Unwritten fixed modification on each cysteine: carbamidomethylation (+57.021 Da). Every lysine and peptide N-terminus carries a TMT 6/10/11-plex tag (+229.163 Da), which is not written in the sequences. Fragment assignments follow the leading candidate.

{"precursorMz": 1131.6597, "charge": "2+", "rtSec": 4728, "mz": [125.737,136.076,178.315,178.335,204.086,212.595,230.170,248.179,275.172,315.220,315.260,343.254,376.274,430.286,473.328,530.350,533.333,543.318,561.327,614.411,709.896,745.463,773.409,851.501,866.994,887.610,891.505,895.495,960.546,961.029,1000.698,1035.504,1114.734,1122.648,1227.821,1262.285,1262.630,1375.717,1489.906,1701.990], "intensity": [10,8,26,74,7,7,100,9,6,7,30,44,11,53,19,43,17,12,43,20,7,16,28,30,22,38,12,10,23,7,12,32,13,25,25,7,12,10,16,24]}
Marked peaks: 376.274: y1, 473.328: y2, 530.350: y3, 887.610: y4, 1000.698: y5, 1114.734: y6, 1227.821: y7, 614.411: y7(2+), 1489.906: y9, 745.463: y9(2+), 1701.990: y11, 851.501: y11(2+), 960.546: y13(2+), 343.254: b1, 430.286: b2, 561.327: b3, 773.409: b5, 1035.504: b7, 1262.630: b9, 1375.717: b10, 866.994: b11(2+), 895.495: b12(2+), 543.318: b3-H2O, 315.260: a1, 533.333: a3, 1122.648: parent-H2O(2+), 230.170: cleaved tag
Assignment: ISMPDFDLNLKGPK
Estimated confidence: confident, 99%
Modified residues: only the fixed ones
Chemical formula: C95[13C]12H175N20[15N]3O27S
Precursor mass error: -0.6 ppm
Intensity explained: 80%
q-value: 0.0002
Order taken from the database: P4-D5, F6-D7

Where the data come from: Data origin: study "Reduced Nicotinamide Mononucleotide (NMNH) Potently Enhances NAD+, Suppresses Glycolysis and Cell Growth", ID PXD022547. Source organism: Homo sapiens. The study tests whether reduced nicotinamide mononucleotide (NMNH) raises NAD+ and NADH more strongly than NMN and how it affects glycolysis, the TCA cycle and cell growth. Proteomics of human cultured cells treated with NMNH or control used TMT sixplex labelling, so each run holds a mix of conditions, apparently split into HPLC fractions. Conditions of this sample: material: cultured cells. Digestion: trypsin. Recorded with HCD fragmentation (instrument: Orbitrap Fusion Lumos).